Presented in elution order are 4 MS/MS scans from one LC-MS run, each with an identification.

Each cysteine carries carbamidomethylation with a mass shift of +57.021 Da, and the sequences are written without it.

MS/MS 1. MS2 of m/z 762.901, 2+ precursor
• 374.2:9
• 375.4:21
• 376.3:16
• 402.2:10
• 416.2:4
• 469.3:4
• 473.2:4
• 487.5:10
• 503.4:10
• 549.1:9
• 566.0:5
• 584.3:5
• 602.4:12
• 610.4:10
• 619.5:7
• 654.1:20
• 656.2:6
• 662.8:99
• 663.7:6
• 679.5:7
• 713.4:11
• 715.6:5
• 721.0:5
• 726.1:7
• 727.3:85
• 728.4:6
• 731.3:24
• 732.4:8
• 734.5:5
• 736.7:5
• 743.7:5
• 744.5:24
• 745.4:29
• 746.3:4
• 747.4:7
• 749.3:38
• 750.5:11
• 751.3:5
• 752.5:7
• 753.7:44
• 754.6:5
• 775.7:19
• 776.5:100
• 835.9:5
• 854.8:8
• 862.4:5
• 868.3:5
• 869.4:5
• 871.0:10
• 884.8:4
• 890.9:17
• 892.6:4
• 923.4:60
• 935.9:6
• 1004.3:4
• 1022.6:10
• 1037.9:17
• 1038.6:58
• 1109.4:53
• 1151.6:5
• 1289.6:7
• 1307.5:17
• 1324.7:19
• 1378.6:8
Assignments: 776.5 = y6+, 923.4 = y7+, 1038.6 = y8+, 602.4 = b5+, 749.3 = b6+, 862.4 = b7+, 1378.6 = b11+, 469.3 = b4-H2O+, 731.3 = b6-H2O+, 753.7 = prec-H2O++, 732.4 = b6-H2O+ M+1, 750.5 = b6+ M+1
Proposed peptide: IEDEDFLKLM[+15.9949]KK (98%)
Bonds covered: 5 of 11 | Neutral mass: 1523.787 Da

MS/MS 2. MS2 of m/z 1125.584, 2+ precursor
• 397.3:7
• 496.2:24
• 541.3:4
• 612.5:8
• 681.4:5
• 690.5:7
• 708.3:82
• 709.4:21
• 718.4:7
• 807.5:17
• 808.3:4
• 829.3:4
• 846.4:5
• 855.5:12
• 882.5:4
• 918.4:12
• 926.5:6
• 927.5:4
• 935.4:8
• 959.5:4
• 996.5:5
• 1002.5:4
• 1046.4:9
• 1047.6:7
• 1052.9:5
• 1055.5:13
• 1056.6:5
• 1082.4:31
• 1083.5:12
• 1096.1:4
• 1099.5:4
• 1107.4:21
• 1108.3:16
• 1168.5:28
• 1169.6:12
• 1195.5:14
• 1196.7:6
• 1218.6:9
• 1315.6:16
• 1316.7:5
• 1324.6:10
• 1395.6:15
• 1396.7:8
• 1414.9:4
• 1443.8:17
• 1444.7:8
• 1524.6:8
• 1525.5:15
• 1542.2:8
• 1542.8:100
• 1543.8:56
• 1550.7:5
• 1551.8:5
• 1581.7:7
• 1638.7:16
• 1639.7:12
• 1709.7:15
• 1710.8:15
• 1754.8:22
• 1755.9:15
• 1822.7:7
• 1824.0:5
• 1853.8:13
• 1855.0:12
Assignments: 397.3 = y3+, 496.2 = y4+, 807.5 = y7+, 935.4 = y8+, 1082.4 = y9+, 1195.5 = y10+, 1324.6 = y11+, 1395.6 = y12+, 1524.6 = y13+, 1581.7 = y14+, 1638.7 = y15+, 1709.7 = y16+, 1822.7 = y17+, 541.3 = b5+, 612.5 = b6+, 926.5 = b10+, 1055.5 = b11+, 1168.5 = b12+, 1315.6 = b13+, 1443.8 = b14+, 1542.8 = b15+, 1754.8 = b17+, 1853.8 = b18+, 918.4 = y8-NH3+, 846.4 = y16-H2O++, 708.3 = y6+ or b8-H2O+, 855.5 = b9+ or y16++, 808.3 = y7+ M+1, 927.5 = b10+ M+1, 1056.6 = b11+ M+1, 1083.5 = y9+ M+1, 1169.6 = b12+ M+1, 1196.7 = y10+ M+1, 1316.7 = b13+ M+1, 1396.7 = y12+ M+1, 1444.7 = b14+ M+1, 1543.8 = b15+ M+1, 1710.8 = y16+ M+1, 1755.9 = b17+ M+1, 1855.0 = b18+ M+1
Proposed peptide: KGIEIAGGEAEIFQVPDVSYK (99%)
Bonds covered: 14 of 20 | Neutral mass: 2249.153 Da

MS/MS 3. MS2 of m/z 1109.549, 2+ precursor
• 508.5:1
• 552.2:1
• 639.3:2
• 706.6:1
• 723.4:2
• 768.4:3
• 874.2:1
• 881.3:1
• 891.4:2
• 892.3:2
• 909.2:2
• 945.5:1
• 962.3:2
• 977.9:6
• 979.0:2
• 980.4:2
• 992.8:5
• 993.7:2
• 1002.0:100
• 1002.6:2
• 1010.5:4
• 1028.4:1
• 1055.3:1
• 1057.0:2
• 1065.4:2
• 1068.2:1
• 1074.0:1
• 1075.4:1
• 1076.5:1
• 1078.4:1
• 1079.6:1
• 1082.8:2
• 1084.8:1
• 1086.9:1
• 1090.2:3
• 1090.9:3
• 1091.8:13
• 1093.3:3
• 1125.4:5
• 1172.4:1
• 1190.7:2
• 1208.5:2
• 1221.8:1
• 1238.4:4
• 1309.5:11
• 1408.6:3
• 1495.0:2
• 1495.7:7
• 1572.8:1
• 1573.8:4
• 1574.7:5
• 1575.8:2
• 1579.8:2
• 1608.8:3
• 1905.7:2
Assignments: 639.3 = y6+, 768.4 = y7+, 1010.5 = y9+, 1125.4 = y10+, 1238.4 = y11+, 1309.5 = y12+, 1408.6 = y13+, 1495.7 = y14+, 1608.8 = y15+, 1002.0 = y19++, 909.2 = b9+, 1579.8 = b15+
Proposed peptide: TNPPSLLSVALDELESTCSGK (99%)
Bonds covered: 10 of 20 | Neutral mass: 2217.083 Da

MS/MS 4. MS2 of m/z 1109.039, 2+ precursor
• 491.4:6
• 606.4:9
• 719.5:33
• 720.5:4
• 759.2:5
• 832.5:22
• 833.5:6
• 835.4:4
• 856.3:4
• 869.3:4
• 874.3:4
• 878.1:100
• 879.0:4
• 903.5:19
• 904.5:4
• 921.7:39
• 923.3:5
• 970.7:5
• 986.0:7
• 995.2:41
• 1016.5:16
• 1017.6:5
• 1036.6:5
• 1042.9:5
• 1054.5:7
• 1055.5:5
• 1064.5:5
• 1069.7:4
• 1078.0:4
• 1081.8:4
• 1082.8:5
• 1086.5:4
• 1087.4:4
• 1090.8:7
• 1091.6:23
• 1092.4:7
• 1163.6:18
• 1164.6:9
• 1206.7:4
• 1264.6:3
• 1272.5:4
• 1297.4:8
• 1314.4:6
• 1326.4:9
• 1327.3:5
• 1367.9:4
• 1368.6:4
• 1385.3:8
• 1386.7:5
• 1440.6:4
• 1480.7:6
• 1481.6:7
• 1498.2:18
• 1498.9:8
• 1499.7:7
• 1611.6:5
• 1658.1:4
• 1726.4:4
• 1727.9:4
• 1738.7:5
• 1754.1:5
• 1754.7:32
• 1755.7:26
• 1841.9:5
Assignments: 491.4 = y4+, 606.4 = y5+, 719.5 = y6+, 832.5 = y7+, 903.5 = y8+, 1016.5 = y9+, 1163.6 = y10+, 1326.4 = y11+, 1440.6 = y12+, 1754.7 = y15+, 878.1 = y15++, 1841.9 = y16+, 921.7 = y16++, 995.2 = y17++, 1054.5 = b9+, 1314.4 = b11+, 1611.6 = b14+, 759.2 = b7-H2O+, 874.3 = b8-NH3+, 1036.6 = b9-H2O+, 1297.4 = b11-NH3+, 1368.6 = b12-NH3+, 1481.6 = b13-NH3+, 720.5 = y6+ M+1, 833.5 = y7+ M+1, 904.5 = y8+ M+1, 1017.6 = y9+ M+1, 1055.5 = b9+ M+1, 1164.6 = y10+ M+1, 1327.3 = y11+ M+1, 1755.7 = y15+ M+1
Proposed peptide: VEFSPCGNYFLAILDNVMK (99%)
Bonds covered: 12 of 18 | Neutral mass: 2216.063 Da

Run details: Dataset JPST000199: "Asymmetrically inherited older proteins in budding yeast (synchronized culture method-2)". Species sampled: Saccharomyces cerevisiae. Sample conditions: run type: fraction series; material: mother cells; time: one synchronized cell cycle from virgin G1 cells; fraction: 4. enzyme=trypsin. Spectra from LTQ Orbitrap. Fragment tolerance: 0.5 m/z.